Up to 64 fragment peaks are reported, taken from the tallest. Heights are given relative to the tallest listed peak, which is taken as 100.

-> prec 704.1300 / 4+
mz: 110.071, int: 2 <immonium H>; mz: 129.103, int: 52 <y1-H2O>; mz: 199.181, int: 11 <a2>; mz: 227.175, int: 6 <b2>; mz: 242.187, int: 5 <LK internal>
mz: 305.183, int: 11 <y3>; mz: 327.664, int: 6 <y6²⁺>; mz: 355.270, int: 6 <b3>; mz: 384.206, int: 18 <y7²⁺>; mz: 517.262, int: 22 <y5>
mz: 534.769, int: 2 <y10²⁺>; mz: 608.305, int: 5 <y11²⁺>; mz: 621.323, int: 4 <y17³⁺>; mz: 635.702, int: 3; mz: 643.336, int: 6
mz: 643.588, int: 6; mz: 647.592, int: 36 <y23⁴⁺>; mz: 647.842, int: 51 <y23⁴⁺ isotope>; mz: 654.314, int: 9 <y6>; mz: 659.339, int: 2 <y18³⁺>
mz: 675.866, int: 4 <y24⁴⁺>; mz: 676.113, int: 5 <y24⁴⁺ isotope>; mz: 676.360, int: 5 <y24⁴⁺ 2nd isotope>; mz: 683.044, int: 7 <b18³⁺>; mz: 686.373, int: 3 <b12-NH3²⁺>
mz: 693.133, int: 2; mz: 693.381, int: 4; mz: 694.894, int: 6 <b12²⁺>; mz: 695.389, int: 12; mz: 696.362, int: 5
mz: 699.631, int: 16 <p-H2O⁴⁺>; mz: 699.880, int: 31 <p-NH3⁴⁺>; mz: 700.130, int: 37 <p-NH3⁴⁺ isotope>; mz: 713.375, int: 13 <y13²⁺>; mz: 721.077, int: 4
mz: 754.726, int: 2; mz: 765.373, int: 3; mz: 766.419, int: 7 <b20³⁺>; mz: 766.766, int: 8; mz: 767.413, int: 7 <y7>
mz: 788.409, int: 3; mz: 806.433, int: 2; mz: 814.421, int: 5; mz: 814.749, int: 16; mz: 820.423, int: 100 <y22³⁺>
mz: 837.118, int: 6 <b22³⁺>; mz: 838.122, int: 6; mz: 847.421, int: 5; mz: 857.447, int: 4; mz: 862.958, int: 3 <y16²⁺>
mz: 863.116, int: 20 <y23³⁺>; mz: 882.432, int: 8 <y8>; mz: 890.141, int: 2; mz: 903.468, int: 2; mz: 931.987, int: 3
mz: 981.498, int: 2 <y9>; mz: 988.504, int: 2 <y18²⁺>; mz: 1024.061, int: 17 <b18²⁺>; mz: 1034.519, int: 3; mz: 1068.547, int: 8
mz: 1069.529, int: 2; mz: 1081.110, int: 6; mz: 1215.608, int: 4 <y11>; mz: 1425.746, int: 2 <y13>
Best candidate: LLKPTWVNHNGKPIFSVDIHPDGTK
Est. probability: 90%
Mods: none
Elemental formula: C130H201N35O35
Theoretical neutral mass: 2812.5024 Da
Precursor error: -4.1 ppm
Explained intensity: 82%
Bonds covered: 15 of 24
Protein: Protein HIRA (HIRA, P54198)
Species: Homo sapiens
Precursor neutral mass: 2812.491 Da
Residues the ladder does not order: P4-V7, N10-K12, P13-I14, P21-D22, G23-K25

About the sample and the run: Organism(s): Homo sapiens. Cleavage enzyme: trypsin. The technique used to fragment the peptides was HCD.